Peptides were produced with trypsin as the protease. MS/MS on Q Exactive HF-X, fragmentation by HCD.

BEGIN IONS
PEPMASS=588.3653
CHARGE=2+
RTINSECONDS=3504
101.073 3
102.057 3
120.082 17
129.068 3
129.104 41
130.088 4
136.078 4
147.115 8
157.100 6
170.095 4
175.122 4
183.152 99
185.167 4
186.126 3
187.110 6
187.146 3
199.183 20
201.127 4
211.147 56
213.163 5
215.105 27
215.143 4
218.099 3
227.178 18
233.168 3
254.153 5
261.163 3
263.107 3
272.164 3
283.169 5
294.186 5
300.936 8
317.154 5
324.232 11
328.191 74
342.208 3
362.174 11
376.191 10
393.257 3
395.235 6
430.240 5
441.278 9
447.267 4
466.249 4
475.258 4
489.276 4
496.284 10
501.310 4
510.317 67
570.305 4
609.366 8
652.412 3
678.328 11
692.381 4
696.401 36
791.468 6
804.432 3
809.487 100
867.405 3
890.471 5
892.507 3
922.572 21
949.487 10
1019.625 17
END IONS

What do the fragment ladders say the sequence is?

The 2+ precursor at m/z 588.3653 corresponds to a neutral mass of 1174.716 Da.

Here is the y series, read from the C-terminus and starting from water plus a proton (19.018):
y1 147.115: +128.097 = K
y2 294.186: +147.071 = F
y3 395.235: +101.049 = T
y4 496.284: +101.049 = T
y5 609.366: +113.082 = L/I
y6 696.401: +87.035 = S
y7 809.487: +113.086 = L/I
y8 922.572: +113.085 = L/I
y9 1019.625: +97.053 = P
From the last y ion up to MH+: 156.10 = perhaps R, or G + V (order unknown)

b-ion series, N-terminus onward, starting at 1.007 (a proton):
b 157.100: +156.093 = perhaps R, or G + V (order unknown)
b 254.153: +97.053 = P

Together the steps give [156.093 Da]PLLSLTTFK, with each open stretch written as its mass. Each L may be isoleucine.

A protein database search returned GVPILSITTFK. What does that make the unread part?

156.093 Da is GV, whose residues add up to 156.090.
The peptide's calculated mass is 1174.696 Da.

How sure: very high, 99%
Peak assignments: imm(F) 120.082 | a_2 129.104 | y_1-NH3 130.088 | y_1 147.115 | b_2 157.100 | internal-PI-CO 183.152 | internal-IT-CO 187.146 | internal-IL-CO 199.183 | internal-LS 201.127 | internal-PI 211.147 | internal-IT 215.143 | internal-IL 227.178 | b_3 254.153 | y_2 294.186 | internal-PIL 324.232 | y_3 395.235 | y_4 496.284 | y_9-H2O++ 501.310 | y_9++ 510.317 | y_5 609.366 | y_6 696.401 | y_7 809.487 | y_8 922.572 | y_9 1019.625